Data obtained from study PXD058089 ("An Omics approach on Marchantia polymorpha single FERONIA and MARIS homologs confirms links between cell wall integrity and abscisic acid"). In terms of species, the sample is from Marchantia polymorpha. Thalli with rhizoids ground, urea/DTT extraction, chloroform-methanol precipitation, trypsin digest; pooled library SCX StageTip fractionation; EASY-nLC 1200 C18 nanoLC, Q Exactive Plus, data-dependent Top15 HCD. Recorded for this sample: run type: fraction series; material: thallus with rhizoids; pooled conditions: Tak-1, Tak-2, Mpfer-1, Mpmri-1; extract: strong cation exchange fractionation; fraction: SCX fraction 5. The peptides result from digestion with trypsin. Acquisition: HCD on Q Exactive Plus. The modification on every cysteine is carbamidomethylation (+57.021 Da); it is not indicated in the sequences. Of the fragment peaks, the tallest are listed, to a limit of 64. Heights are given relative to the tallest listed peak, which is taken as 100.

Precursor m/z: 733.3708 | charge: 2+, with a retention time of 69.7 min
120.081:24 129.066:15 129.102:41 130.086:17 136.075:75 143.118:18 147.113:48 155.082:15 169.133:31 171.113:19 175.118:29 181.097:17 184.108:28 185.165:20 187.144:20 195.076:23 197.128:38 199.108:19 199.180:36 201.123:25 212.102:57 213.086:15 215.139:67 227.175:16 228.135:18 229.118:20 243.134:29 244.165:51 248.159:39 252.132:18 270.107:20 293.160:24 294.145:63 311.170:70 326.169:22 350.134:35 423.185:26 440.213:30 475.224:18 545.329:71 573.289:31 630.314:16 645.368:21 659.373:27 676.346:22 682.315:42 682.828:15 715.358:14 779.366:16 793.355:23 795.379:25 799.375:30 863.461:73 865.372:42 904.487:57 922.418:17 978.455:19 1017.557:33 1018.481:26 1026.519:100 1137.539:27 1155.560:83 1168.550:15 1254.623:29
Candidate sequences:
1. NPVEYGFNPSLTK (0.99)
Modifications: none
Elemental formula: C67H100N16O21
Precursor mass error: +1.5 ppm
Matched intensity: 59%
Backbone bonds with an ion: 9 of 12
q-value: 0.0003
Order not fixed by the main ion series: G6-F7, P9-L11
Assignments: 147.113: y1, 248.159: y2, 545.329: y5, 659.373: y6, 863.461: y8, 1026.519: y9, 1155.560: y10, 1254.623: y11, 676.346: y12²⁺, 212.102: b2, 311.170: b3, 440.213: b4, 129.102: y1-H2O, 130.086: y1-NH3, 195.076: b2-NH3, 293.160: b3-H2O, 294.145: b3-NH3, 423.185: b4-NH3, 184.108: a2, 169.133: internal PV-CO, 187.144: internal LT-CO, 197.128: internal PV, 201.123: internal SL, 215.139: internal LT, 229.118: internal VE, 326.169: internal PVE, 350.134: internal EYG, 120.081: Imm-F, 136.075: Imm-Y